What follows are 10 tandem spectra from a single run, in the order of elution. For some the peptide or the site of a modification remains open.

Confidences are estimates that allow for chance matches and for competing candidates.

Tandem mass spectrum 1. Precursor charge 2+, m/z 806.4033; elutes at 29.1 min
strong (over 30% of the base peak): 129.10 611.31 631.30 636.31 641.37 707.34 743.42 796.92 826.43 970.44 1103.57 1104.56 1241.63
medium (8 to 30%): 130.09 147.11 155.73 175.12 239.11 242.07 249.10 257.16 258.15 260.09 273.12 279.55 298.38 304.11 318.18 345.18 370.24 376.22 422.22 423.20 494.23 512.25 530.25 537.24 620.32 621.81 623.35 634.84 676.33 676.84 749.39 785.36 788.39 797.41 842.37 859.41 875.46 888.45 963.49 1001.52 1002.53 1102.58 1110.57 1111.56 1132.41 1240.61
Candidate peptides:
  DSGIQFHGQPPATQK via the M+1 peak: very strong
Modifications: none
Cleavages seen: 8 of 14
Peak labels:
- y1-H2O, 129.10
- y1-NH3, 130.09
- y1, 147.11
- b3-H2O, 242.07
- y2-H2O, 257.16
- y2-NH3, 258.15
- b3, 260.09
- y3, 376.22
- y11-NH3^2, 611.31
- y6-H2O, 623.35
- y6, 641.37
- b7, 785.36
- y8, 826.43
- b8, 842.37
- y9, 963.49
- b9, 970.44
- y10, 1110.57

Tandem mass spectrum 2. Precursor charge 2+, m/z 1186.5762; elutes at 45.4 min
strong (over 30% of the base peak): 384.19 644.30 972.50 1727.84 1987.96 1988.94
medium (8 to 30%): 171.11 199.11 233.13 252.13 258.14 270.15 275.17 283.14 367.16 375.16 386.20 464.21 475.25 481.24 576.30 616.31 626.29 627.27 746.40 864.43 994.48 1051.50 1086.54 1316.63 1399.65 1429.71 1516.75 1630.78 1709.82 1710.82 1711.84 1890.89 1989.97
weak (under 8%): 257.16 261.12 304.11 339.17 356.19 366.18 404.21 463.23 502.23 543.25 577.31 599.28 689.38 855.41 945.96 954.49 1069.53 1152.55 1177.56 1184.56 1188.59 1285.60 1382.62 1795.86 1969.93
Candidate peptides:
  TPANPYPNSIETNPEGLTAEQK via the M+1 peak: very strong
Modifications: none
Cleavages seen: 18 of 21
Peak labels:
- a2, 171.11
- b2, 199.11
- int PY-CO, 233.13
- b3-H2O, 252.13
- y2-H2O, 257.16
- y2-NH3, 258.14
- int PY, 261.12
- b3, 270.15
- y2, 275.17
- int PAN, 283.14
- a4, 356.19
- b4-H2O, 366.18
- b4-NH3, 367.16
- int NPY, 375.16
- b4, 384.19
- y3-H2O, 386.20
- y3, 404.21
- b5-H2O, 463.23
- b5-NH3, 464.21
- y4, 475.25
- b5, 481.24
- int PANPY, 543.25
- y5, 576.30
- a6, 616.31
- b6-H2O, 626.29
- b6-NH3, 627.27
- b6, 644.30
- y6, 689.38
- y7, 746.40
- b8, 855.41
- y16^2, 864.43
- y17^2, 945.96
- y9-H2O, 954.49
- y9, 972.50
- y18^2, 994.48
- y19^2, 1051.50
- y10-NH3, 1069.53
- y10, 1086.54
- parent-NH3^2, 1177.56
- b11, 1184.56
- b12, 1285.60
- y12, 1316.63
- b13-NH3, 1382.62
- b13, 1399.65
- y13, 1429.71
- y14, 1516.75
- y15, 1630.78
- y16-H2O, 1709.82
- y16-NH3, 1710.82
- y16, 1727.84
- b17, 1795.86
- y17, 1890.89
- y18-H2O, 1969.93
- y18, 1987.96

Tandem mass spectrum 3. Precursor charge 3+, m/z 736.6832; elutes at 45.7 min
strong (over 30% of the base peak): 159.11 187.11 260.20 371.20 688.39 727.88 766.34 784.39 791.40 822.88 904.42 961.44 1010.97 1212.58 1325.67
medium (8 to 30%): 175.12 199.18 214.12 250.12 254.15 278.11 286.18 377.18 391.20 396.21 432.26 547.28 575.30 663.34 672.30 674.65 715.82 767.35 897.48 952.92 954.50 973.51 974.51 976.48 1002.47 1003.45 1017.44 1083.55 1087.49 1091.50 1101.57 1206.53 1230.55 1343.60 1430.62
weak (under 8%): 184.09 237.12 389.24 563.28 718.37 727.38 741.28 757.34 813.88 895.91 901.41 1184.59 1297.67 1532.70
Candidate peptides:
  SVVNYLTSHDDGQPFDKER via the M+1 peak: very strong
Modifications: none
Cleavages seen: 15 of 18
Peak labels:
- a2, 159.11
- y1, 175.12
- b2, 187.11
- int VN, 214.12
- int NY-CO, 250.12
- int NY, 278.11
- b3, 286.18
- int VNY, 377.18
- int NYL, 391.20
- y6^2, 396.21
- y3, 432.26
- y4, 547.28
- b5, 563.28
- y11^2, 672.30
- y12^2, 715.82
- b14^2, 757.34
- y13^2, 766.34
- y6, 791.40
- y14-H2O^2, 813.88
- y14^2, 822.88
- y15-NH3^2, 895.91
- y15^2, 904.42
- y16-NH3^2, 952.92
- y16^2, 961.44
- y8, 976.48
- y17-NH3^2, 1002.47
- y17^2, 1010.97
- y9, 1091.50
- y10, 1206.53
- y11, 1343.60
- y12, 1430.62

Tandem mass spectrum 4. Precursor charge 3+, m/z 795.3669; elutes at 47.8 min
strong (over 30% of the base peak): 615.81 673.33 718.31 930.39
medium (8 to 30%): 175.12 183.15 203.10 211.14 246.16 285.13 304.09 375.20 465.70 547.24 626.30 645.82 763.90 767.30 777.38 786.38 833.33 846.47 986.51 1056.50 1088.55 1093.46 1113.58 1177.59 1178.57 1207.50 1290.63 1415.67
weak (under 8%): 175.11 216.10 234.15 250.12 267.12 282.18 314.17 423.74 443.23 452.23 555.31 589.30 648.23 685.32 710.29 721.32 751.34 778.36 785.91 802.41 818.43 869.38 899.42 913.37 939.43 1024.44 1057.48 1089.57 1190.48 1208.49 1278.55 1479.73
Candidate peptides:
  TTPLATGTFNTANYPDGNGDEAR via the M+1 peak: very strong
Modifications: none
Cleavages seen: 11 of 22
Peak labels:
- a2, 175.11
- y1, 175.12
- int PL-CO, 183.15
- b2, 203.10
- int PL, 211.14
- int NT, 216.10
- y2, 246.16
- int PLA, 282.18
- y3, 375.20
- y9^2, 465.70
- y5, 547.24
- y7, 718.31
- y8, 833.33
- y9-NH3, 913.37
- y9, 930.39
- b10-H2O, 986.51
- y10, 1093.46
- y11-NH3, 1190.48
- y11, 1207.50
- y12, 1278.55
- b13, 1290.63

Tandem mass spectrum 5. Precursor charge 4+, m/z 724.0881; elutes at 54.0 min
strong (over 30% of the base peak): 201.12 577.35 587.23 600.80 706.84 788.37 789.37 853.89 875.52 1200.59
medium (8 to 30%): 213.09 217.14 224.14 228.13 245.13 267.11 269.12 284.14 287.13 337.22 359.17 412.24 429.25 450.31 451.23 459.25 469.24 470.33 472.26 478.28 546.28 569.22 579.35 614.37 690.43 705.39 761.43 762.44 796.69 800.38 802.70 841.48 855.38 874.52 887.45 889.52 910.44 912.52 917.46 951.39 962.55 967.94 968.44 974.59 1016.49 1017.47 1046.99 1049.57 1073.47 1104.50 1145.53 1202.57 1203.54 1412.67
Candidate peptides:
  TVAGGTPTDGTDIMYPDPWKGGESHFR via the M+1 peak: very strong
Modifications: none
Cleavages seen: 14 of 26
Peak labels:
- b2, 201.12
- int PD, 213.09
- int IM-CO, 217.14
- int VAG, 228.13
- int IM, 245.13
- int PW, 284.14
- int AGGT, 287.13
- int PWK, 412.24
- y3, 459.25
- b6-H2O, 469.24
- y4, 546.28
- int PTDGTD, 587.23
- y10^2, 600.80
- y12^2, 706.84
- y13^2, 788.37
- y7, 789.37
- b9, 800.38
- y21^3, 802.70
- y14^2, 853.89
- y15^2, 910.44
- y8, 917.46
- y16^2, 967.94
- y16^2 13C, 968.44
- y18^2, 1046.99
- b12, 1073.47
- y19^2, 1104.50
- y10, 1200.59
- y21^2, 1203.54
- y12, 1412.67

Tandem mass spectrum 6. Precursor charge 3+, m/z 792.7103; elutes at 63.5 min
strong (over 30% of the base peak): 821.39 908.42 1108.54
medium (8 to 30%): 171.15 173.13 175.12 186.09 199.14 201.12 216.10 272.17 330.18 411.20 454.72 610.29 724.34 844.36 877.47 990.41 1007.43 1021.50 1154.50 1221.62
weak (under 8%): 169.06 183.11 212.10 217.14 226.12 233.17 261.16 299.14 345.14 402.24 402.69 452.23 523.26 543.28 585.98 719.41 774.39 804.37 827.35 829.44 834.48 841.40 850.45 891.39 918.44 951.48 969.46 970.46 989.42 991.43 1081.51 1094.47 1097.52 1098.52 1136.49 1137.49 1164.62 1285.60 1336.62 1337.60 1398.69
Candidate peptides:
  VVTNEN(+0.98)GEYFLSISPNSAYNR via the M+1 peak: strong
Modifications: deamidation on N6
Cleavages seen: 14 of 20
Peak labels:
- a2, 171.15
- int VT-CO, 173.13
- y1, 175.12
- int VT-H2O, 183.11
- b2, 199.14
- int VT, 201.12
- int PN, 212.10
- int TN, 216.10
- int FL-CO, 233.17
- int FL, 261.16
- int SPN, 299.14
- int TNE, 345.14
- y7-NH3^2, 402.69
- y7^2, 411.20
- y3, 452.23
- y8^2, 454.72
- y4, 523.26
- b5, 543.28
- y5, 610.29
- y6, 724.34
- y7-NH3, 804.37
- y7, 821.39
- b8-NH3, 827.35
- b8, 844.36
- y8-NH3, 891.39
- y8, 908.42
- b9-H2O, 989.42
- b9-NH3, 990.41
- b9, 1007.43
- y9, 1021.50
- y10, 1108.54
- b10-H2O, 1136.49
- b10-H2O 13C, 1137.49
- b10, 1154.50
- y11, 1221.62
- b12-H2O, 1336.62
- b12-NH3, 1337.60

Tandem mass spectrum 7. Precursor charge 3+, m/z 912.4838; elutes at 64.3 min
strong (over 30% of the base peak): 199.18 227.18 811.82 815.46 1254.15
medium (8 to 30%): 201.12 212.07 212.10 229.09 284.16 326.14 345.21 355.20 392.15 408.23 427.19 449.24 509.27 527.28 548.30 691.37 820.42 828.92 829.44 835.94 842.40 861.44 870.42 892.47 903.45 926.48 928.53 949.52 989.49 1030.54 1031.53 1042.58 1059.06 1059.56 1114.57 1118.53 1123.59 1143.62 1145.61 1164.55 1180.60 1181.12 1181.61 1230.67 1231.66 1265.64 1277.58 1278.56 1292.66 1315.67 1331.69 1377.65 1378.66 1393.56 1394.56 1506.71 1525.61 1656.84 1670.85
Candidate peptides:
  ILFDQGYILSYKFEENKVQGTIK via the M+2 peak: moderate
  ILFDQ(+0.98)GYILSYKFEENKVQGTIK via the M+1 peak: very weak
Peak labels, taking the likeliest candidate:
- a2, 199.18
- y4-NH3^2, 201.12
- b2, 227.18
- y14^2, 835.94
- y15^2, 892.47
- y17^2, 1030.54
- y18^2, 1059.06
- y18^2 13C, 1059.56
- y19-NH3^2, 1114.57
- y10, 1145.61
- y20^2, 1180.60
- y21^2, 1254.15
- y11, 1292.66
- y14, 1670.85

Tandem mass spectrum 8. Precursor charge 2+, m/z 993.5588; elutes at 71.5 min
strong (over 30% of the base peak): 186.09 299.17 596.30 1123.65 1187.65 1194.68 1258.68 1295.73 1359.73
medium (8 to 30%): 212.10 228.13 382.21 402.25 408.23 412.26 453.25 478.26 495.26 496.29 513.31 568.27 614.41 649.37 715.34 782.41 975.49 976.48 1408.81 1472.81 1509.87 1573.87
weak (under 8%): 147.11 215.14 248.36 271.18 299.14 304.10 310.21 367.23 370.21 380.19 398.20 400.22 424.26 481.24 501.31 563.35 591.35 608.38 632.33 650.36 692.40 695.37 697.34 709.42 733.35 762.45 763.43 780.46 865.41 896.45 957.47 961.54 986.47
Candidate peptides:
  ANLLTLTAPEM(+15.99)TVLVGGLR via the M+1 peak: very strong
Modifications: oxidation on M11
Cleavages seen: 11 of 18
Peak labels:
- b2, 186.09
- int GGL, 228.13
- a3, 271.18
- b3, 299.17
- y4, 402.25
- b4, 412.26
- y5, 501.31
- b5, 513.31
- b6-H2O, 608.38
- y6, 614.41
- b7-H2O, 709.42
- b8-H2O, 780.46
- y9, 961.54
- y11-CH4SO, 1123.65
- y11, 1187.65
- y12-CH4SO, 1194.68
- y12, 1258.68
- y13-CH4SO, 1295.73
- y13, 1359.73
- y14-CH4SO, 1408.81
- y14, 1472.81
- y15-CH4SO, 1509.87
- y15, 1573.87

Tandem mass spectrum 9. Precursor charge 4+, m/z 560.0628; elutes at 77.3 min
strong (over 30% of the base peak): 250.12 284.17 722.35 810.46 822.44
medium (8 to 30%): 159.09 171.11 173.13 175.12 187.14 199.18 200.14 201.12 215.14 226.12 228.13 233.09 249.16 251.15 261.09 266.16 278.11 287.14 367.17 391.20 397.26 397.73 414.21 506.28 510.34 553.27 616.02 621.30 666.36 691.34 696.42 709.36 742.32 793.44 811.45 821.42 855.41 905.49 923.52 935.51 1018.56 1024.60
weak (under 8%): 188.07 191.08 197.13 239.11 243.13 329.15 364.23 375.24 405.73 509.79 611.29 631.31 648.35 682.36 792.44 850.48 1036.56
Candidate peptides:
  NYLGSINHSLLTINWLLHK via the M+1 peak: strong
Modifications: none
Cleavages seen: 8 of 18
Peak labels:
- immonium W, 159.09
- int LG, 171.11
- int SI-CO, 173.13
- int LT-CO, 187.14
- int LT-H2O, 197.13
- int IN-CO, 200.14
- int SI, 201.12
- int LT, 215.14
- int IN, 228.13
- a2, 250.12
- int LH, 251.15
- b2-NH3, 261.09
- y2-H2O, 266.16
- b2, 278.11
- y2, 284.17
- int LLH, 364.23
- b3, 391.20
- y3, 397.26
- y6^2, 405.73
- int INW, 414.21
- y4, 510.34
- y16^3, 616.02
- b6-NH3, 631.31
- y5, 696.42
- y6-NH3, 793.44
- y6, 810.46
- y16^2, 923.52
- y8, 1024.60
- b18-H2O^2, 1036.56

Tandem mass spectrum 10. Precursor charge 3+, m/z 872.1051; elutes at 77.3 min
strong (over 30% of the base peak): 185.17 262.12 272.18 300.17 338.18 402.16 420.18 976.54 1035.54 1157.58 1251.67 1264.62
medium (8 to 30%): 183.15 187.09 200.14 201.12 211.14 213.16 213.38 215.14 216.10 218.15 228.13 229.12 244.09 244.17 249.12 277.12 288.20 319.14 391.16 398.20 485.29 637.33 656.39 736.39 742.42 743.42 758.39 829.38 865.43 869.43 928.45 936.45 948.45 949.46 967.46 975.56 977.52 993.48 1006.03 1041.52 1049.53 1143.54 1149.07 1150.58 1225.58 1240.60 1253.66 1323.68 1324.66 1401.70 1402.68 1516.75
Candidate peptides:
  IWTNLDNLEIHNN(+0.98)GLEVALDYR via the M+1 peak: strong
Modifications: deamidation on N13
Cleavages seen: 10 of 21
Peak labels:
- a2, 272.18
- b2, 300.17
- y2, 338.18
- y5, 637.33
- y6, 736.39
- y7, 865.43
- y17^2, 993.48
- y9, 1035.54
- y18-NH3^2, 1041.52
- y20-NH3^2, 1149.07
- y10, 1150.58
- y20^2, 1157.58
- y11, 1264.62
- y12, 1401.70

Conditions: Species sampled: Maribacter sp. MAR_2009_72. The study asks how particle-associated Maribacter strains degrade laminarin without a canonical polysaccharide utilization locus. Maribacter sp. MAR_2009_72 was grown on limiting casamino acids alone or with added laminarin, glucose or galactose, in triplicate cultures, and whole-cell proteomes were compared. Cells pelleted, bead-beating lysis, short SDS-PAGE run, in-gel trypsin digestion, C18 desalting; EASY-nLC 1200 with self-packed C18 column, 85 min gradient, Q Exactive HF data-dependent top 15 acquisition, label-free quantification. Recorded for this sample: strain: MAR_2009_72 (DSM 29384); material: cells; medium: HaHa_100V with 0.3 g/L casamino acids; treatment: galactose; dose: 2 g/L; time: harvest at OD600 0.25. Proteolysis: trypsin. Setup: Q Exactive HF, HCD.